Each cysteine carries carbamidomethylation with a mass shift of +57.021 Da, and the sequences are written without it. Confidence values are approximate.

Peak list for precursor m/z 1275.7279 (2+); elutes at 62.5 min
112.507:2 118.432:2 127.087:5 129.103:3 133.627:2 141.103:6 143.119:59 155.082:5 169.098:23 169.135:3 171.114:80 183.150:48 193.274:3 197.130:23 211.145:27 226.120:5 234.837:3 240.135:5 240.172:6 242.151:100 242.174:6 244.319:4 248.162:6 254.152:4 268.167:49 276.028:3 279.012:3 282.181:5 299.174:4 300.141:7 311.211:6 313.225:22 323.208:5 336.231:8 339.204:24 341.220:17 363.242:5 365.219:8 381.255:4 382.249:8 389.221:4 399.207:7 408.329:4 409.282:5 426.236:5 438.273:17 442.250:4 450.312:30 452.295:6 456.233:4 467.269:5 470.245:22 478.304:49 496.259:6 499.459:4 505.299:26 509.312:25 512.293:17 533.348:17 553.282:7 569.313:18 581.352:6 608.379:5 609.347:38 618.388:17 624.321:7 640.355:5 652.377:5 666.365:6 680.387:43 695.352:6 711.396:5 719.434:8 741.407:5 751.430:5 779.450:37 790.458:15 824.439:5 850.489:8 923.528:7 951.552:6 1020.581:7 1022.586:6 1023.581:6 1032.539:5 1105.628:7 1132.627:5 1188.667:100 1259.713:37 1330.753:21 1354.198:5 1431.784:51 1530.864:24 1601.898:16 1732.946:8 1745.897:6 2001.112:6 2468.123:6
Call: AVAVPLGPIMAVTAAPAMVATLGTVTK
Match confidence: 99%
Not ruled out: n/a
Monoisotopic mass: 2549.4325 Da | Precursor mass error: +3.4 ppm | Observed mass: 2549.441 Da | Residues the ladder does not order: A1-V2, L6-G7, P16-A17, M18-V19, G23-V25, T26-K27
Annotated peaks: 127.09 [int. GP-CO], 129.10 [y1-H2O], 141.10 [int. AP-CO], 143.12 [a2], 155.08 [int. GP], 169.10 [int. AP], 169.14 [int. VP-CO], 171.11 [b2], 183.15 [int. PL-CO], 197.13 [int. VP], 211.15 [int. PL], 240.14 [int. AAP], 242.15 [b3], 248.16 [y2], 268.17 [int. AVP], 300.14 [int. PAM], 313.23 [a4], 323.21 [b4-H2O], 341.22 [b4], 365.22 [int. PLGP], 399.21 [int. GPIM], 438.27 [b5], 470.25 [int. PAMVA], 478.30 [int. PLGPI], 505.30 [y5], 512.29 [int. PIMAV], 533.35 [b6-H2O], 608.38 [b7], 609.35 [int. PLGPIM], 618.39 [y6], 719.43 [y7], 790.46 [y8], 923.53 [y19²⁺], 1020.58 [b11], 1105.63 [y23²⁺], 1188.67 [y12], 1259.71 [y13], 1330.75 [y14], 1431.78 [y15], 1530.86 [b17], 1601.90 [y17], 1732.95 [y18]

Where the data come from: The biological material was derived from Homo sapiens. Ions fragmented via HCD.